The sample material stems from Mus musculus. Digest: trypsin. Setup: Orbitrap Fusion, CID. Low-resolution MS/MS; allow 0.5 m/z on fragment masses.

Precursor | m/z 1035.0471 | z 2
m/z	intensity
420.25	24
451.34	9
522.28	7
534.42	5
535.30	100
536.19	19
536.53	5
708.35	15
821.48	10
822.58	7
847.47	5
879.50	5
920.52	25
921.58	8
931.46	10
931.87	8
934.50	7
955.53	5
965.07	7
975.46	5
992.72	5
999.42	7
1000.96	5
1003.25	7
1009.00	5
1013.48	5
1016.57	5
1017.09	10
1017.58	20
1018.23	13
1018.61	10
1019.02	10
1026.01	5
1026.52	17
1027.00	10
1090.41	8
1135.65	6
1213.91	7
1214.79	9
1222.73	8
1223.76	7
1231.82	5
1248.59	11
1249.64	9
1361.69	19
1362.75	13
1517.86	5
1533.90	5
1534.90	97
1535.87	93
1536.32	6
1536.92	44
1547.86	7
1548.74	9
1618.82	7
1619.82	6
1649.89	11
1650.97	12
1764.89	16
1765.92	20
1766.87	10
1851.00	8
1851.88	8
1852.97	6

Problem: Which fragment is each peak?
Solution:
* 535.30 = b2
* 1534.90 = y12
* 1535.87 = y12 13C
* 920.52 = y6
* 420.25 = b1
* 1017.58 = y7-NH3 or b7-H2O
* 536.19 = b2 13C
* 1361.69 = b10
* 708.35 = y4
* 1362.75 = b10 13C
* 1650.97 = y13 13C
* 1248.59 = b9
* 1649.89 = y13
* 1027.00 = precursor-NH3^2+
* 821.48 = y5
* 1249.64 = b9 13C
* 451.34 = y1
* 921.58 = y6 13C
* 1222.73 = y9
* 522.28 = y2
* 1618.82 = b13
* 934.50 = b6
* 1547.86 = b12
* 1223.76 = y9 13C
* 1619.82 = b13 13C
* 1135.65 = y8
* 847.47 = b5
* 1517.86 = y12-NH3
* 1026.01 = precursor-H2O^2+
* 1016.57 = y7-H2O

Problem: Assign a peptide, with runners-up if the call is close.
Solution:
* (itraq8)-DDPSQSTNVLGEAK(itraq8), very high, 99%

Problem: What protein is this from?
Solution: Immunoglobulin G-binding protein A (spa, P38507, Staphylococcus aureus), residues 131 to 144.